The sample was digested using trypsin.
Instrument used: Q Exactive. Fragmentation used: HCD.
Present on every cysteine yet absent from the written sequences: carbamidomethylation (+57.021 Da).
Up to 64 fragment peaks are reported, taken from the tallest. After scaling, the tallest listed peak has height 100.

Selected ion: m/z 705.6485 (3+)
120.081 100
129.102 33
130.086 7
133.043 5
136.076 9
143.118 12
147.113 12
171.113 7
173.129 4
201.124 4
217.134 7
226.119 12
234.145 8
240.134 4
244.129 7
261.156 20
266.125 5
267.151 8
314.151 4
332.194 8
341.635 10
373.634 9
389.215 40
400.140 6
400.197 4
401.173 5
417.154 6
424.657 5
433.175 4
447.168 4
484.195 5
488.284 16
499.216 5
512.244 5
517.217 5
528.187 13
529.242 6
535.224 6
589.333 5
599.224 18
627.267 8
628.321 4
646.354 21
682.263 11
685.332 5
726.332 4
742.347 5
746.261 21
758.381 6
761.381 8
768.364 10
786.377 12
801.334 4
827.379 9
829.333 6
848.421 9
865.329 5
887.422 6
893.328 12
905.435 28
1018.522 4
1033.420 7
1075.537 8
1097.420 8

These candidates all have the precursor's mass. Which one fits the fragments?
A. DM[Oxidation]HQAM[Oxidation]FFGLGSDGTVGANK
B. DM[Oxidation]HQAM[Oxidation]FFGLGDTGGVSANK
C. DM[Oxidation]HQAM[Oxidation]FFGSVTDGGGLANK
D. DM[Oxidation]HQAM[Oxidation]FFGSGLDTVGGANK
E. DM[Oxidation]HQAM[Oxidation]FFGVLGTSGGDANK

A
Matched fragment ions of the b and y series: 18 for A, 15 for B, 13 for C, 16 for D and 13 for E.

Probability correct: 99%
Marked peaks: 147.113 y1 | 261.156 y2 | 332.194 y3 | 389.215 y4 | 488.284 y5 | 589.333 y6 | 646.354 y7 | 761.381 y8 | 905.435 y10 | 1018.522 y11 | 1075.537 y12 | 528.187 b4 | 599.224 b5 | 746.261 b6 | 373.634 b6(2+) | 893.328 b7 | 447.168 b7(2+) | 1097.420 b9 | 129.102 y1-H2O | 130.086 y1-NH3 | 244.129 y2-NH3 | 887.422 y10-H2O | 535.224 b5-CH4SO | 682.263 b6-CH4SO | 829.333 b7-CH4SO | 1033.420 b9-CH4SO | 865.329 a7 | 143.118 internal GL-CO | 171.113 internal GL | 173.129 internal TV-CO | 201.124 internal TV | 266.125 internal HQ | 484.195 internal M[Oxidation]HQA | 120.081 Imm-F